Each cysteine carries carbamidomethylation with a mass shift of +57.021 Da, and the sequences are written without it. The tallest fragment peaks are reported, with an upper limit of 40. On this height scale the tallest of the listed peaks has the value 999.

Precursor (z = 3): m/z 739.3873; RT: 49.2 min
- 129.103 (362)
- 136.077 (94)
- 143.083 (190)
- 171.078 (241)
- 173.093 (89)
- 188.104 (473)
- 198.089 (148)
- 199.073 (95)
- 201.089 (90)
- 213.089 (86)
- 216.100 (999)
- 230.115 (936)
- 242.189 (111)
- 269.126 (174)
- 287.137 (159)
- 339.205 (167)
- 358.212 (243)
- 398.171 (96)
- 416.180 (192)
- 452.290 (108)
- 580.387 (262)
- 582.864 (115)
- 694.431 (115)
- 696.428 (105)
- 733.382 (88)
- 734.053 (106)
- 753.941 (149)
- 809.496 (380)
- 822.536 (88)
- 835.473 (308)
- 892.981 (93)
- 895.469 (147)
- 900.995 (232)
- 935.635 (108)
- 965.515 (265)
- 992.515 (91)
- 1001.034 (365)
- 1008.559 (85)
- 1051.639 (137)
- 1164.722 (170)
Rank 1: NTAEMYDNILNKPLQLKPN - high
Modifications: none
Theoretical neutral mass: 2215.1307 Da
Intensity explained: 82%
Species: Homo sapiens
Observed mass: 2215.140 Da
Order not shown by the fragments: N1-T2, N8-I9, N11-K12, P13-L16, P18-N19
Assigned peaks: 216.100: b2, 230.115: y2, 188.104: a2, 809.496: y7, 1001.034: y17++, 835.473: y14++, 965.515: y16++, 580.387: internal-PLQLK, 358.212: y3, 900.995: y15++, 416.180: b4, 269.126: b3-H2O, 1164.722: y10, 339.205: internal-PLQ, 287.137: b3, 753.941: y13++, 198.089: b2-H2O, 1051.639: y9, 582.864: y10++, 242.189: internal-LK, 452.290: internal-PLQL, 696.428: y12++, 398.171: b4-H2O, 199.073: b2-NH3, 136.077: Y immonium, 992.515: y17-NH3++, 201.089: internal-AE, 173.093: internal-TA, 733.382: prec-H2O+++, 213.089: y2-NH3

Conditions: This one is from Homo sapiens. Fragmentation technique: HCD.